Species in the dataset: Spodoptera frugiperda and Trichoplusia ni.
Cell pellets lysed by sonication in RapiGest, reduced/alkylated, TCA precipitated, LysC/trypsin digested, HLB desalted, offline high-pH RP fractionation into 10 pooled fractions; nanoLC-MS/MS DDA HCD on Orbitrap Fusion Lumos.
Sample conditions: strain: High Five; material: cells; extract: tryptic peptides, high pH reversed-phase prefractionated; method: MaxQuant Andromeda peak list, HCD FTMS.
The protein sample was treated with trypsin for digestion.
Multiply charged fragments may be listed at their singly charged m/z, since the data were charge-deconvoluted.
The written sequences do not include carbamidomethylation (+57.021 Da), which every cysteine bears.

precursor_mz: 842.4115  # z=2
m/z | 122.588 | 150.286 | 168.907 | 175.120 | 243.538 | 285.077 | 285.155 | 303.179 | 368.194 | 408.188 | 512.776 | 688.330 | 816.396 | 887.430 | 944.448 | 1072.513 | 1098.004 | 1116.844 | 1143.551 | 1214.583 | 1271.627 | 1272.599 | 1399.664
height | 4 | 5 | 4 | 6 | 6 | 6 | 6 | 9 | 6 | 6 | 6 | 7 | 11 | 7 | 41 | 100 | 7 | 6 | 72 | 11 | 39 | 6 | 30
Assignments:
- 175.120: y1
- 285.155: b3
- 303.179: y3
- 688.330: y8
- 816.396: y10
- 887.430: y11
- 944.448: y12
- 1072.513: y14
- 1143.551: y15
- 1214.583: y16
- 1399.664: y19
Top candidate: NGLGAGAAGAGAGAAGAGEGAR
Match confidence: high
PTMs: none; Theoretical neutral mass: 1682.8085 Da; Matched intensity: 74%; Cleavages seen: 10 of 21; Source protein: Fragile X mental retardation syndrome-related protein 1 (LOC113496729, A0A7E5VU29); Position in protein: 562-583; Measured neutral mass: 1682.808 Da